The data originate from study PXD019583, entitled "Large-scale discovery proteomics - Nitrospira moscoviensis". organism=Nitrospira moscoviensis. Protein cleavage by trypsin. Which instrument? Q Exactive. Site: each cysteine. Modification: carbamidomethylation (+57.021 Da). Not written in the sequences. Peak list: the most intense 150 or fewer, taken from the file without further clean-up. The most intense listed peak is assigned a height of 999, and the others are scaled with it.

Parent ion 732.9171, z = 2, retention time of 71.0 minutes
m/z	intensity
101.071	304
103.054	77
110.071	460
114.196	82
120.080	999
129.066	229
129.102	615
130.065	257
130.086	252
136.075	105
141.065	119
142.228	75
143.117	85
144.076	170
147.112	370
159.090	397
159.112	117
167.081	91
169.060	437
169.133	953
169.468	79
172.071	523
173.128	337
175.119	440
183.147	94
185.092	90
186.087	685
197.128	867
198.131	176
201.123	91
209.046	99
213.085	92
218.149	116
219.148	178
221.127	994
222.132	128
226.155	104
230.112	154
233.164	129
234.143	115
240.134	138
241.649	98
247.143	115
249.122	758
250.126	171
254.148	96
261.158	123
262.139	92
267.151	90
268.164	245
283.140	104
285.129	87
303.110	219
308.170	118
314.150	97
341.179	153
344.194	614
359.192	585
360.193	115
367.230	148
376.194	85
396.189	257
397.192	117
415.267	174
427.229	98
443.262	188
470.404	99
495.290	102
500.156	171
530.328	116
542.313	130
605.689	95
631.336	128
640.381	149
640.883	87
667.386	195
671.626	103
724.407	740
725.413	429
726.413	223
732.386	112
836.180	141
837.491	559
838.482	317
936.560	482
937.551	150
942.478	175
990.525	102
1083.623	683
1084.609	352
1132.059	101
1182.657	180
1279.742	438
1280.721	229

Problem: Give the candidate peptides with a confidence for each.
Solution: GQPVFVLGHLLER (prob. 99%)

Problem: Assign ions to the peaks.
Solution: 120.080 is immonium F; 724.407 is y6+; 186.087 is b2+; 1083.623 is y9+; 344.194 is int PVF; 837.491 is y7+; 936.560 is y8+; 110.071 is immonium H; 175.119 is y1+; 1279.742 is y11+; 169.060 is b2-NH3+; 725.413 is y6+ iso1; 101.071 is immonium Q; 726.413 is y6+ iso2; 667.386 is y5+; 443.262 is int PVFV; 640.381 is y11++; 542.313 is y9++; 308.170 is int LGH; 530.328 is y4+; 283.140 is b3+; 640.883 is y11++ iso1